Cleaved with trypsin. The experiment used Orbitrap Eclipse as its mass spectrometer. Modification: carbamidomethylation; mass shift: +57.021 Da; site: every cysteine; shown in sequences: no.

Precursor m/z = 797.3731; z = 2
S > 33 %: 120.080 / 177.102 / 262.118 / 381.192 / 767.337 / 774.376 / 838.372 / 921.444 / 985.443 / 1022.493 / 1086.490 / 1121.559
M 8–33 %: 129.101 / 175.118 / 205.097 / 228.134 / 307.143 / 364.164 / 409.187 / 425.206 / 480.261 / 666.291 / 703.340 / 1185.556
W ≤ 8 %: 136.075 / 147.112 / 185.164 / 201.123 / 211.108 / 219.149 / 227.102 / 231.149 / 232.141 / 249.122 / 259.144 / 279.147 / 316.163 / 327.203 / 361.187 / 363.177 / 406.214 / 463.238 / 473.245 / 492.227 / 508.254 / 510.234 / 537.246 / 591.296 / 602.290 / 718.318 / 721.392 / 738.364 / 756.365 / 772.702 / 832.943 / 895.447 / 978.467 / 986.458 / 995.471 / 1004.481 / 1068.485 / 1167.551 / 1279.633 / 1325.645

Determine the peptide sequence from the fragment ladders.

A neutral mass of 1592.732 Da follows from the precursor at m/z 797.3731 with charge 2+.

y ladder (C-terminus first), start = water + proton (19.018):
y1 175.118: +156.100 = R
y 537.246: +362.128 = a gap, left open
y 666.291: +129.045 = E
y 767.337: +101.046 = T
y 838.372: +71.035 = A
y 985.443: +147.071 = F
y 1086.490: +101.047 = T
From: last y ion; to: whole peptide (MH+); difference: 507.25 = a gap, left open

b series, read from the N-terminus, starting from a proton (1.007):
b2 205.097: +204.090 = possibly F + G (order not shown)
b3 262.118: +57.021 = G
b4 409.187: +147.069 = F
b5 508.254: +99.067 = V
b7 756.365: +248.111 = possibly F + T (order not shown)
b 1185.556: +429.191 = a gap, left open
Whole peptide (MH+, less water) minus the last b ion: 390.17 = a gap, left open

The complement of y 537.246 lies 128.06 from b 1185.556: Q
The complement of y 175.118 lies 234.07 from b 1185.556: possibly M(+15.99) + S (order not shown)

These steps get as far as [gap 204.090]GFVTFATEQ[gap 234.07]R, leaving the gaps open.

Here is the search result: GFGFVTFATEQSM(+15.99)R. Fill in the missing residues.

204.090 = GF (calculated 204.090)
234.07 = SM(+15.99) (calculated 234.067)
Whole peptide: calculated 1592.729 Da, measured 1592.732.

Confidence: 99%
Annotated peaks: 120.080 immonium F, 175.118 y1, 177.102 a2, 201.123 VT internal, 205.097 b2, 249.122 TF internal, 262.118 b3, 381.192 a4, 409.187 b4, 473.245 y4-CH4SO, 480.261 a5, 508.254 b5, 537.246 y4, 591.296 b6-H2O, 602.290 y5-CH4SO, 666.291 y5, 703.340 y6-CH4SO, 738.364 b7-H2O, 756.365 b7, 767.337 y6, 774.376 y7-CH4SO, 838.372 y7, 921.444 y8-CH4SO, 985.443 y8, 1022.493 y9-CH4SO, 1068.485 y9-H2O, 1086.490 y9, 1121.559 y10-CH4SO, 1167.551 b11-H2O, 1185.556 b11, 1325.645 y12-CH4SO